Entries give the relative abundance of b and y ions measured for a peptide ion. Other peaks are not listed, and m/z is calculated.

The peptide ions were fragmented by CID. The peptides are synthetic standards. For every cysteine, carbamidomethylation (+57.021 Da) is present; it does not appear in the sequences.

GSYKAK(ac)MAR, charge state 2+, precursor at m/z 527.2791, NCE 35
175.119 5 y1
246.156 6 y2
308.124 1 b3
373.721 33 y6++
377.197 16 y3
436.219 4 b4
440.223 1 b8++
455.252 46 y7++
498.768 7 y8++
507.256 14 b5
547.302 37 y4
618.339 100 y5
677.362 8 b6
746.434 23 y6
808.402 5 b7
879.439 6 b8
909.497 3 y7

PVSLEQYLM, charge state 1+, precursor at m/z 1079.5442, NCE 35
397.245 4 b4
426.206 2 y3
526.287 25 b5
554.264 4 y4
654.346 35 b6
683.307 3 y5
796.391 3 y6
817.409 82 b7
883.423 3 y7
930.493 100 b8
982.491 1 y8

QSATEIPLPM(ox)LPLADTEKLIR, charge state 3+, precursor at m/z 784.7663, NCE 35
578.340 4 y10++
630.309 3 b6
756.926 23 y13++
759.472 1 y6
813.468 1 y14++
861.995 100 y15++
918.537 15 y16++
983.058 6 y17++
1033.582 8 y18++
1069.100 7 y19++
1155.673 3 y10

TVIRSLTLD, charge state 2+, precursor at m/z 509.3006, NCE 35
201.123 26 b2
247.129 24 y2
314.207 4 b3
348.177 29 y3
386.240 7 b7++
409.243 6 y7++
442.782 51 b8++
458.777 1 y8++
461.261 5 y4
470.309 15 b4
548.293 8 y5
557.341 4 b5
670.425 74 b6
704.394 15 y6
771.472 68 b7
817.478 100 y7
884.556 24 b8

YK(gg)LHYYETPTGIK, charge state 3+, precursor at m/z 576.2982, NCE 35
258.163 10 y5++
260.197 1 y2
308.687 4 y6++
317.218 4 y3
328.679 16 b4++
373.208 3 y7++
406.208 17 b2
410.211 41 b5++
418.266 6 y4
454.740 8 y8++
491.743 48 b6++
515.319 52 y5
519.293 11 b3
536.271 33 y9++
556.264 54 b7++
604.801 15 y10++
606.788 32 b8++
616.366 43 y6
655.314 6 b9++
656.351 74 b4
661.343 100 y11++
705.838 6 b10++
734.349 16 b11++
745.409 81 y7
782.412 34 y12++
790.891 15 b12++
819.415 12 b5
908.472 39 y8
982.478 1 b6
1071.536 20 y9
1111.521 2 b7
1212.568 2 b8

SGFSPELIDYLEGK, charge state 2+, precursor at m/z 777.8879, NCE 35
292.129 6 b3
333.177 5 y3
379.161 15 b4
446.261 5 y4
540.285 1 y9++
588.811 38 y10++
605.257 3 b6
609.324 10 y5
632.327 30 y11++
705.861 8 y12++
718.341 9 b7
724.351 34 y6
831.425 15 b8
837.435 25 y7
946.452 5 b9
950.519 12 y8
1079.562 6 y9
1109.515 4 b10
1176.615 100 y10
1222.599 7 b11
1263.647 22 y11
1351.642 7 b12

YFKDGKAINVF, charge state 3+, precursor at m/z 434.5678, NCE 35
166.086 19 y1
265.155 1 y2
311.139 3 b2
370.192 2 b6++
379.198 2 y3
462.253 2 b8++
519.274 6 b9++
554.261 3 b4
568.809 100 b10++
569.816 52 y10++

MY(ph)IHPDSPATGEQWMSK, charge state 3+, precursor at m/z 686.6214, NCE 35
234.145 6 y2
276.136 2 y4++
313.114 3 b4++
340.165 2 y5++
361.640 2 b5++
365.185 5 y3
375.077 7 b2
404.687 1 y6++
419.154 10 b6++
433.197 2 y7++
462.670 8 b7++
483.721 15 y8++
488.161 9 b3
511.196 8 b8++
519.240 5 y9++
546.715 18 b9++
551.265 25 y4
567.766 26 y10++
597.238 21 b10++
611.282 17 y11++
625.220 42 b4
668.796 100 y12++
679.323 8 y5
717.322 28 y13++
722.273 2 b5
754.300 8 b13++
785.851 7 y14++
808.366 12 y6
837.300 6 b6
842.393 13 y15++
847.339 34 b14++
865.387 38 y7
912.860 13 b15++
924.332 16 b7
956.376 18 b16++
963.908 5 y16++
966.435 30 y8
1021.385 2 b8
1037.472 5 y9
1092.422 10 b9
1134.525 7 y10
1193.470 1 b10
1221.557 3 y11

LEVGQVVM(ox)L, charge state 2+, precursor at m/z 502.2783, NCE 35
243.134 17 b2
279.137 55 y2
342.202 7 b3
378.206 83 y3
399.224 10 b4
477.274 100 y4
527.282 96 b5
605.333 3 y5
626.351 81 b6
662.354 10 y6
725.419 77 b7
761.423 12 y7
872.455 56 b8

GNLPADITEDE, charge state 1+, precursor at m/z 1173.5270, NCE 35
493.178 3 y4
568.273 3 b6
606.262 4 y5
681.357 33 b7
721.289 5 y6
782.404 9 b8
889.379 100 y8
911.447 24 b9
1002.463 23 y9
1026.474 27 b10

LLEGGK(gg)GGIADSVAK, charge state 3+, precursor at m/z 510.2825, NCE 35
227.175 13 b2
352.203 2 y7++
356.218 4 b3
356.703 2 b6++
404.250 3 y4
413.239 1 b4
470.261 11 b5
519.277 4 y5
530.293 1 y10++
558.804 3 y11++
587.315 23 y12++
590.314 18 y6
651.836 100 y13++
703.398 1 y7
708.378 8 y14++
712.399 1 b6
760.420 1 y8
817.441 3 y9
826.442 1 b8

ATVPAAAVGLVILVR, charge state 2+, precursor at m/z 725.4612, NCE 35
274.187 3 y2
387.271 5 y3
500.355 9 y4
511.287 2 b6
582.325 2 b7
589.885 100 y12++
599.424 6 y5
639.419 12 y13++
681.393 3 b8
712.508 5 y6
769.529 23 y7
851.499 1 b10
868.598 11 y8
939.635 9 y9
950.567 2 b11
1010.672 4 y10
1063.651 2 b12
1081.709 1 y11
1176.735 2 b13
1178.762 15 y12